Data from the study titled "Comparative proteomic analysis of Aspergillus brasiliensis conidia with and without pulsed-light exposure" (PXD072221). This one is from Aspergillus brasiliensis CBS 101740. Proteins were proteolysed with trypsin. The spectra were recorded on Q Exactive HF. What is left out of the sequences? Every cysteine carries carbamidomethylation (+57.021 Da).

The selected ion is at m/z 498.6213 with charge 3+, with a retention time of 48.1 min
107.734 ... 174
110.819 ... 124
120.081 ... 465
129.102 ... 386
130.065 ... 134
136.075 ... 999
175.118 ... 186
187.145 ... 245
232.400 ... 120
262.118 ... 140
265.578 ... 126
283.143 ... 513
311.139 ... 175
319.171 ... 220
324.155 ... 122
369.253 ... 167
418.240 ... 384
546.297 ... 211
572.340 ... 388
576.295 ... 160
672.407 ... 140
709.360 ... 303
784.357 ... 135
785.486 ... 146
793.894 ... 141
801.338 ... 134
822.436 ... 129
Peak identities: 175.12 [y1 +R], 319.17 [y3 +GS], 418.24 [y4 +V], 546.30 [y5 +Q], 709.36 [y6 +Y], 822.44 [y7 +I], 672.41 [b6], 785.49 [b7 +I], 120.08 [Imm-F], 136.08 [Imm-Y]
Interpretation: FKPSLVIYQVGSR, 99%
Modifications: none | Formula: C70H112N18O18 | Mass error: +1.3 ppm | Intensity explained: 48% | Species: Aspergillus brasiliensis | Measured neutral mass: 1492.842 Da